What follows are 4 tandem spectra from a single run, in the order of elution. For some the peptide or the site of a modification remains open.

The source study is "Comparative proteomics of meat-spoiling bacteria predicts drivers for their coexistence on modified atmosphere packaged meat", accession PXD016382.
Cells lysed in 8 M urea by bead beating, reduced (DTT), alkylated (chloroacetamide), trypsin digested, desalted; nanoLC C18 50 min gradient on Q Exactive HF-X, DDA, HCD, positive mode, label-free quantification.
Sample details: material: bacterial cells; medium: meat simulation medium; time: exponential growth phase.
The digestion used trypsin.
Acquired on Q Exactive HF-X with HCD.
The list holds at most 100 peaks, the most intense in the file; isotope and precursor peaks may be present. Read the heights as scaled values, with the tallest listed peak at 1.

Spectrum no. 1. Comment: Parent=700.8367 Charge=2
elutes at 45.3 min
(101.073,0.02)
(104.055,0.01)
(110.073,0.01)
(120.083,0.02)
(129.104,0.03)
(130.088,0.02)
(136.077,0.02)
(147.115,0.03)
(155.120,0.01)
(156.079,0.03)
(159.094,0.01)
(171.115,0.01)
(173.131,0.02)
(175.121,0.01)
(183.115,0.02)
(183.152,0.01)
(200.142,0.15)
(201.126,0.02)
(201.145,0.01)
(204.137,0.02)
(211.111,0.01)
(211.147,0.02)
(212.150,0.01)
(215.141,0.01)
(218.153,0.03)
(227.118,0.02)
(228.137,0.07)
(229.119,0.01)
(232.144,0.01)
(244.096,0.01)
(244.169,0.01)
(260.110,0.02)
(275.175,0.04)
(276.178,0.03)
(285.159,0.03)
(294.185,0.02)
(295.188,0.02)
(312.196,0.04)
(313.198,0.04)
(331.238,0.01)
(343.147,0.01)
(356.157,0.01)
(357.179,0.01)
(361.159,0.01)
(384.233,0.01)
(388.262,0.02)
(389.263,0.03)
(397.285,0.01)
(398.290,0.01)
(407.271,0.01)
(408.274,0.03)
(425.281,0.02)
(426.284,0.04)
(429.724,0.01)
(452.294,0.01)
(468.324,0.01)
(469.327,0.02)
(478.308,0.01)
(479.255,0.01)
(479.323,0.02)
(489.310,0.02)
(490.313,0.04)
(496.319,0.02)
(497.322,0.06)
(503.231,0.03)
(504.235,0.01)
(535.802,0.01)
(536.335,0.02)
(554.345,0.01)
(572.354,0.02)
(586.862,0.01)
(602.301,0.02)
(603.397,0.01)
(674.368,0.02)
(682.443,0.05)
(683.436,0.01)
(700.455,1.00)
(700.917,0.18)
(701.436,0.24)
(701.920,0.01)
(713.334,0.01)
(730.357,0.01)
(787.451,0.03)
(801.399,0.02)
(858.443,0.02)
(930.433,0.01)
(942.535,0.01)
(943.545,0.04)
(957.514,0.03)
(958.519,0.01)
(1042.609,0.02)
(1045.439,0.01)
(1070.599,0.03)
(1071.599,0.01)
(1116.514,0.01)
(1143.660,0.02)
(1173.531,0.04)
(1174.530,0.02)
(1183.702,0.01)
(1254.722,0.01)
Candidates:
  NLGADEAQVFEAH (very high)
Modifications: none
Stretches of unproven order: N1-L2, A4-D5
Peak identities: immonium Q (101.073) | immonium H (110.073) | immonium F (120.083) | y1 (156.079) | a2 (200.142) | a2 isotope (201.145) | b2-NH3 (211.111) | y2 (227.118) | b2 (228.137) | internal GAD (244.096) | b3 (285.159) | y3 (356.157) | internal LGAD (357.179) | y4 (503.231) | y4 isotope (504.235) | y5 (602.301) | y6-NH3 (713.334) | y6 (730.357) | y7 (801.399) | y8 (930.433) | y10 (1116.514) | y11 (1173.531) | y11 isotope (1174.530)

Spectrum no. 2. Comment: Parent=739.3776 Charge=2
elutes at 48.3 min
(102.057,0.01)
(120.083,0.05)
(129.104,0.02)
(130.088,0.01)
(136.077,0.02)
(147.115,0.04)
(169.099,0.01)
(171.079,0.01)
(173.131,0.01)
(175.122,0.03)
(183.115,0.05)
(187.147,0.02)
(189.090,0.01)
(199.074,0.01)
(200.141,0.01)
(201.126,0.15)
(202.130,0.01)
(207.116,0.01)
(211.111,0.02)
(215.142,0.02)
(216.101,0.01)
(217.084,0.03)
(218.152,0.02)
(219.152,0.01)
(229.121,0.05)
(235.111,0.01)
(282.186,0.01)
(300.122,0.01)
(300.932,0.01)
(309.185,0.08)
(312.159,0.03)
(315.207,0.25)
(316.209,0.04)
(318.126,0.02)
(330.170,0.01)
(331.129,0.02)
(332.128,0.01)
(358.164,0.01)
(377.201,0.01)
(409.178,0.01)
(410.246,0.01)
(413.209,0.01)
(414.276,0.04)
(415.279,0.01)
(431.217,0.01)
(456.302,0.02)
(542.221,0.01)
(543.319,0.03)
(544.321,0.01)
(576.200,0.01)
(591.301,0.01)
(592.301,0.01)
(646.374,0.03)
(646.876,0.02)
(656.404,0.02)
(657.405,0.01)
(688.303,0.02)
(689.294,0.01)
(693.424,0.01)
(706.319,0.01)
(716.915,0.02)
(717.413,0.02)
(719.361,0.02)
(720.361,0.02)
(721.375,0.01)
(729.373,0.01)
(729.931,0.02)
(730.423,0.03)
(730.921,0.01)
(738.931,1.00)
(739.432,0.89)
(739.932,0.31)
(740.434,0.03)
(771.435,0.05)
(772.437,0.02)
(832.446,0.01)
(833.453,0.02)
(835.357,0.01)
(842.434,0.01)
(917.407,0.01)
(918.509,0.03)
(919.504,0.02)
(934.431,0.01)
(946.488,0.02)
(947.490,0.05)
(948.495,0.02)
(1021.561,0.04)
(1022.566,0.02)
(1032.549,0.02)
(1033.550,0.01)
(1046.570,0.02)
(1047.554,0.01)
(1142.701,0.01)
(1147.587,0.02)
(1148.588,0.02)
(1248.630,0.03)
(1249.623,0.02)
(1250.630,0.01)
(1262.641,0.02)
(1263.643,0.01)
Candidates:
  EVTDNFDIEVPAK with an M+1 precursor (very high)
Modifications: none
Stretches of unproven order: E1-V2
Peak identities: a1 (102.057) | immonium F (120.083) | y1-H2O (129.104) | y1-NH3 (130.088) | y1 (147.115) | internal PA (169.099) | internal TD-CO (189.090) | internal TD-H2O (199.074) | y2-H2O (200.141) | a2 (201.126) | a2 isotope (202.130) | b2-H2O (211.111) | internal TD (217.084) | y2 (218.152) | b2 (229.121) | b3-H2O (312.159) | y3 (315.207) | y3 isotope (316.209) | b3 (330.170) | internal TDN (331.129) | internal DIE (358.164) | y4 (414.276) | y4 isotope (415.279) | b5-NH3 (542.221) | y5 (543.319) | y5 isotope (544.321) | y6 (656.404) | y6 isotope (657.405) | b6-H2O (688.303) | b6 (706.319) | y7 (771.435) | y7 isotope (772.437) | b8-NH3 (917.407) | y8 (918.509) | y8 isotope (919.504) | b8 (934.431) | y9 (1032.549) | y9 isotope (1033.550) | y10 (1147.587) | y10 isotope (1148.588) | y11 (1248.630) | y11 isotope (1249.623) | y11 2nd isotope (1250.630)

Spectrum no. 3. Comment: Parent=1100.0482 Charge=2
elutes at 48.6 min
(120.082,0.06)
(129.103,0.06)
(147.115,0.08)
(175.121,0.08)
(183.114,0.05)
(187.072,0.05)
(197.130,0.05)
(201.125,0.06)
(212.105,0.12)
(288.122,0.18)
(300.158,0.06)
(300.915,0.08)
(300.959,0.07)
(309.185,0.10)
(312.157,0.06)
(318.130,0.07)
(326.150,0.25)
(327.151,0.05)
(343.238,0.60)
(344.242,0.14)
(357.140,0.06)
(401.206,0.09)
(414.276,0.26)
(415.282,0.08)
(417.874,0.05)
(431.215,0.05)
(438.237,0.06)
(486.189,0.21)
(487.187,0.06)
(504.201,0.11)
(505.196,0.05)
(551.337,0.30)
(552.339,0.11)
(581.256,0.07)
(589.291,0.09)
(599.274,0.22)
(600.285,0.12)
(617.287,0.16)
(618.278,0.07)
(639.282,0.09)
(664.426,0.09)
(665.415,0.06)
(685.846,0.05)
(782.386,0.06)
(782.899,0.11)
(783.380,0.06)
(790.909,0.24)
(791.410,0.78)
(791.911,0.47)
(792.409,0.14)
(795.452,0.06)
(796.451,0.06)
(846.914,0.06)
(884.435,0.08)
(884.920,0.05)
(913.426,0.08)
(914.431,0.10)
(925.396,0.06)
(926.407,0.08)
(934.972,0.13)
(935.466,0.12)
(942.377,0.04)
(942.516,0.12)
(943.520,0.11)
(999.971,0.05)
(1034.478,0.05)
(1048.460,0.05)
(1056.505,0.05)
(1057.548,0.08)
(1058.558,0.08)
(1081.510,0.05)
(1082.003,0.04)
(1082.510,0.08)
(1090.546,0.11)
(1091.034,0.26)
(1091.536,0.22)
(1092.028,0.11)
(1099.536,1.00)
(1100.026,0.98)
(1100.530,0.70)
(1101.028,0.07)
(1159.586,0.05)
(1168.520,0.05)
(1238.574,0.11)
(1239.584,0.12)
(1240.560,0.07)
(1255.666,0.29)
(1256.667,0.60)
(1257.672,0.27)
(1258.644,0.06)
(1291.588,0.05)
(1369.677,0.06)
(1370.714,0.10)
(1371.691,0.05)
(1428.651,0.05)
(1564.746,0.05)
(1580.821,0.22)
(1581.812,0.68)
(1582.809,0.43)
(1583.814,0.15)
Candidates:
  LSETGEPNN(deam)PTDFMIHAPVK with an M+1 precursor (moderate)
  LSETGEPN(deam)NPTDFMIHAPVK with an M+1 precursor (very low)
Peak identities (first sequence): immonium F (120.082) | y1-H2O (129.103) | y1 (147.115) | b2-H2O (183.114) | b2 (201.125) | internal ETG (288.122) | b3-H2O (312.157) | internal SET (318.130) | y3 (343.238) | y3 isotope (344.242) | y4 (414.276) | y4 isotope (415.282) | b4 (431.215) | y5 (551.337) | y5 isotope (552.339) | a6 (589.291) | b6-H2O (599.274) | b6 (617.287) | y6 (664.426) | y12^2 (685.846) | y14-H2O^2 (782.386) | y14-NH3^2 (782.899) | y14^2 (791.410) | y14^2 isotope (791.911) | y14^2 2nd isotope (792.409) | y7 (795.452) | y7 isotope (796.451) | y15-H2O^2 (846.914) | y16^2 (884.435) | b9-H2O (925.396) | b9-H2O isotope (926.407) | y17^2 (934.972) | y17^2 isotope (935.466) | y8 (942.516) | y8 isotope (943.520) | y19-NH3^2 (1034.478) | y9 (1057.548) | y9 isotope (1058.558) | prec-H2O^2 (1090.546) | prec-NH3^2 (1091.034) | prec-NH3^2 isotope (1091.536) | prec^2 (1099.536) | y11 (1255.666) | y11 isotope (1256.667) | y11 2nd isotope (1257.672) | y12 (1370.714) | y14-NH3 (1564.746) | y14 (1581.812) | y14 isotope (1582.809) | y14 2nd isotope (1583.814)

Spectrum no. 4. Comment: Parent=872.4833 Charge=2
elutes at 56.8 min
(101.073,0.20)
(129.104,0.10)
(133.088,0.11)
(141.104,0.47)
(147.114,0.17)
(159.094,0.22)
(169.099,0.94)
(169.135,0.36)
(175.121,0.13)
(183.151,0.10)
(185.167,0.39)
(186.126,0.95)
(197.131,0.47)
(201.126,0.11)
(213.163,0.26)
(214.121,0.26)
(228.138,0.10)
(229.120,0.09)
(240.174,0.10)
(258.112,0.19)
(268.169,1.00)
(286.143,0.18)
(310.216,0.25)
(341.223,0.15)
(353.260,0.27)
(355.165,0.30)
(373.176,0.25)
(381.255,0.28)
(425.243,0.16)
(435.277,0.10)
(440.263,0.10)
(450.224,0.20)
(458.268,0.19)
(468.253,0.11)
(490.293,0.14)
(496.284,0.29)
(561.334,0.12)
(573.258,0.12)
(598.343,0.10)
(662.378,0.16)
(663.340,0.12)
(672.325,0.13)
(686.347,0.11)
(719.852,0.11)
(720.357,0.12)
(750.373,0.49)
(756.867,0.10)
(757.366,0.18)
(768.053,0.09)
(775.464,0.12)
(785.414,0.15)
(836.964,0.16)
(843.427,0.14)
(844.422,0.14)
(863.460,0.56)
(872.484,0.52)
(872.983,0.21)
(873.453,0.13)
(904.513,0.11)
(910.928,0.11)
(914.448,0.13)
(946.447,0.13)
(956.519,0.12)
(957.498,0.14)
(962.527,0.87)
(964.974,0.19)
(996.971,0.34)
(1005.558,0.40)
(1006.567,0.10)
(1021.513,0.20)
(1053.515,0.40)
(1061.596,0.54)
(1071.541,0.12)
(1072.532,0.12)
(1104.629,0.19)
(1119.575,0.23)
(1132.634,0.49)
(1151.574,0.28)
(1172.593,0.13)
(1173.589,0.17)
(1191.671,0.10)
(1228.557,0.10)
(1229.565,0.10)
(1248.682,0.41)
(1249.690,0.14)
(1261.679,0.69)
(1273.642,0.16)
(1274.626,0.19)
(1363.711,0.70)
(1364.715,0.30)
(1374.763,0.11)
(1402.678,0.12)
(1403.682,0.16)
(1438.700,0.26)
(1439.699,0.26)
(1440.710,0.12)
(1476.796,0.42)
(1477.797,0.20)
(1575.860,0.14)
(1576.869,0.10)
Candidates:
  VPAIDGSVTELTATLEK (moderate)
Peak identities: y1-H2O (129.104) | y1 (147.114) | a2 (169.135) | b2 (197.131) | a3 (240.174) | b3 (268.169) | internal IDG (286.143) | a4 (353.260) | internal IDGS (373.176) | b4 (381.255) | y4 (490.293) | b5 (496.284) | y5 (561.334) | y6 (662.378) | y7 (775.464) | prec^2 (872.484) | prec^2 isotope (872.983) | y8 (904.513) | y9 (1005.558) | y9 isotope (1006.567) | y10 (1104.629) | y11 (1191.671) | y12 (1248.682) | y12 isotope (1249.690) | y13 (1363.711) | y13 isotope (1364.715) | y14 (1476.796) | y14 isotope (1477.797)